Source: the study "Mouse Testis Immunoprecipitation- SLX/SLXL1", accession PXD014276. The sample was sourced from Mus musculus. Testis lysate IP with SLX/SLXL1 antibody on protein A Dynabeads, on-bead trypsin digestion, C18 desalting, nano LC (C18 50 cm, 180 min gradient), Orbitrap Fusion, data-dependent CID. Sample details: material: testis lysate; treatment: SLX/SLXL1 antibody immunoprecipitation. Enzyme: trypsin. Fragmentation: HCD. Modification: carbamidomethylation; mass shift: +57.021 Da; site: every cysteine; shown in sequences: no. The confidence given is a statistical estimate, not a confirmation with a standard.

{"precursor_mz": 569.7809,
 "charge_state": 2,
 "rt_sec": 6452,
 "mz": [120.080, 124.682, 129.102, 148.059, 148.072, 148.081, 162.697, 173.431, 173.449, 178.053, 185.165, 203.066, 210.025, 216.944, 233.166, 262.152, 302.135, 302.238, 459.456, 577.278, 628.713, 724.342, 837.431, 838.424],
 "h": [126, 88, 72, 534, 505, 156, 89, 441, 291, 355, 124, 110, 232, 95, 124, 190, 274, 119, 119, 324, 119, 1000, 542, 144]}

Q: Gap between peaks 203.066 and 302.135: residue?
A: Gap of 99.069 observed, consistent with residue mass 99.068 for valine (V).

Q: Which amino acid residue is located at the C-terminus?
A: Arginine, symbol R.

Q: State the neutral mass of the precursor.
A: Subtract 1.00728 from the m/z and multiply the result by 2: 1137.547 Da.

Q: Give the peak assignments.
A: y2 +SR 262.152, y4 +WE 577.278, y5 +F 724.342, y6 +I 837.431, b2 +SD 203.066, b3 +V 302.135, imm. F 120.080

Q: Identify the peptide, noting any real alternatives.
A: SDVIFWESR, probability 99%

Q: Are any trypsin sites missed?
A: None present.

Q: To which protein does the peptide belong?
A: Coiled-coil domain-containing protein 42 (Ccdc42, Q5SV66), residues 233 to 241.

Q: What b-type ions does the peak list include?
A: b2 and b3.

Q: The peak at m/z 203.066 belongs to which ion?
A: m/z 203.066 is identified as b2, representing the first 2 residues (SD), charge 1+.